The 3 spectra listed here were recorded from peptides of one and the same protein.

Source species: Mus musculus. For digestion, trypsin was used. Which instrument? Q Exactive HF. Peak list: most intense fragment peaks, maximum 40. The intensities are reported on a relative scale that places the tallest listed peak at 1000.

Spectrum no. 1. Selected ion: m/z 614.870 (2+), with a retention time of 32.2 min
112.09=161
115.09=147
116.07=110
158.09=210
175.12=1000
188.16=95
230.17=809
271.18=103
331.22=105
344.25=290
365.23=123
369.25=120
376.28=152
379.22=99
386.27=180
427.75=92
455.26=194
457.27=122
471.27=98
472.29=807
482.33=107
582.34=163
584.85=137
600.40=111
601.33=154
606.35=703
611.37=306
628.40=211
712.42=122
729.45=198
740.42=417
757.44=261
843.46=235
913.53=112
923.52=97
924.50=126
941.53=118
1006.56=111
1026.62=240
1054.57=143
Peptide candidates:
1. (tmt)-RLEEPSLR	probable
Fragment ions:
- 112.09: imm. R-NH3
- 158.09: y1-NH3
- 175.12: y1
- 230.17: cleaved tag
- 271.18: y2-NH3
- 379.22: b4 2+
- 386.27: b1
- 427.75: b5 2+
- 455.26: y4-NH3
- 471.27: b6 2+
- 472.29: y4
- 482.33: b2-NH3
- 600.40: a3
- 601.33: y5
- 606.35: precursor-NH3 2+
- 611.37: b3-NH3
- 628.40: b3
- 729.45: a4
- 740.42: b4-NH3
- 757.44: b4
- 843.46: y7
- 913.53: a6
- 923.52: b6-H2O
- 924.50: b6-NH3
- 941.53: b6

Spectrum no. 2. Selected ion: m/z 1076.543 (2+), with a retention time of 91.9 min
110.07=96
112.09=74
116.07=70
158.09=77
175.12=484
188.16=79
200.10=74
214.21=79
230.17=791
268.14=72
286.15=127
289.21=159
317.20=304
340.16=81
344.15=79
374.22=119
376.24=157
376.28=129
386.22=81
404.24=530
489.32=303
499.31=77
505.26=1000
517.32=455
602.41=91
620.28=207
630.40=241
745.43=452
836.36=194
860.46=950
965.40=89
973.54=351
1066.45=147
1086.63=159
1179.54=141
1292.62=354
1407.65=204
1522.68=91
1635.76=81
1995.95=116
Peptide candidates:
1. (tmt)-SSLLDDLLTESEDMAQR	secure
Fragment ions:
- 112.09: imm. R-NH3
- 158.09: y1-NH3
- 175.12: y1
- 200.10: int. AQ
- 230.17: cleaved tag
- 286.15: y2-NH3
- 289.21: a1
- 317.20: b1
- 344.15: int. LDD
- 374.22: y3
- 376.24: a2
- 386.22: b2-H2O
- 404.24: b2
- 489.32: a3
- 499.31: b3-H2O
- 505.26: y4
- 517.32: b3
- 602.41: a4
- 620.28: y5
- 630.40: b4
- 745.43: b5
- 836.36: y7
- 860.46: b6
- 965.40: y8
- 973.54: b7
- 1066.45: y9
- 1086.63: b8
- 1179.54: y10
- 1292.62: y11
- 1407.65: y12
- 1522.68: y13
- 1635.76: y14

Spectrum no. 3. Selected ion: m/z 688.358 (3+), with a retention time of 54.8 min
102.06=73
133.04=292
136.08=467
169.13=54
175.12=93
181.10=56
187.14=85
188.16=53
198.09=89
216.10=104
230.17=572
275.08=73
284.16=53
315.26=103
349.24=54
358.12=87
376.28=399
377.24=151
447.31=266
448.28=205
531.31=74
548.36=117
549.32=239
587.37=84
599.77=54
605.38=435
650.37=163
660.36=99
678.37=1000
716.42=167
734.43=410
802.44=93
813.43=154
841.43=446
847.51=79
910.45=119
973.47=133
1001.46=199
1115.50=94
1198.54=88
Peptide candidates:
1. (tmt)-FATEYC(cam)NTIEGTAK(tmt)	secure
Fragment ions:
- 102.06: imm. E
- 133.04: imm. C(cam)
- 136.08: imm. Y
- 198.09: int. NT-H2O
- 216.10: int. NT
- 230.17: cleaved tag
- 275.08: int. C(cam)N
- 349.24: a1
- 376.28: y1
- 377.24: b1
- 447.31: y2
- 448.28: b2
- 531.31: b3-H2O
- 548.36: y3
- 549.32: b3
- 587.37: y4-H2O
- 605.38: y4
- 650.37: a4
- 660.36: b4-H2O
- 678.37: b4
- 716.42: y5-H2O
- 734.43: y5
- 813.43: a5
- 841.43: b5
- 847.51: y6
- 973.47: a6
- 1001.46: b6
- 1115.50: b7
- 1198.54: b8-H2O

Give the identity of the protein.
Dynamin-1-like protein (Dnm1l, Q8K1M6).

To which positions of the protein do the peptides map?
FATEYCNTIEGTAK (340-353), RLEEPSLR (423-430), SSLLDDLLTESEDMAQR (693-709).

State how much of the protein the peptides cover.
5% of the protein: 39 of 736 residues.